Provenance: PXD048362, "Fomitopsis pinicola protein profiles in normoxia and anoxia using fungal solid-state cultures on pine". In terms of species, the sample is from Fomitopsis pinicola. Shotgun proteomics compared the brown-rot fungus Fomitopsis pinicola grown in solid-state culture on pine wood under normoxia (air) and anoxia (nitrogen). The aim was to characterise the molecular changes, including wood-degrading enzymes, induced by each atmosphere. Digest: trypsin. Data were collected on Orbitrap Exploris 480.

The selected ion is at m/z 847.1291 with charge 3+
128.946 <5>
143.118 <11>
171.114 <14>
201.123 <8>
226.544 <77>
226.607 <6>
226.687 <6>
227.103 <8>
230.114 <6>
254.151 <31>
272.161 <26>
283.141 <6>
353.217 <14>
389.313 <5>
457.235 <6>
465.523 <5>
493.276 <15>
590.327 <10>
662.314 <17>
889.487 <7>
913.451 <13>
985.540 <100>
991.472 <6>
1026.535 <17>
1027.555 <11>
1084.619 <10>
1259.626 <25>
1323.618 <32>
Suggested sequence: EDVKIAAADLLSTQVPGQITSAGVR [0.60]
Observed mass: 2538.365 Da
Peak annotations:
254.151,internal VPG
283.141,internal PGQ
457.235,b(9) 2+
493.276,y(10) 2+
590.327,y(6)
913.451,b(9)
985.540,y(10)
1026.535,b(10)
1084.619,y(11)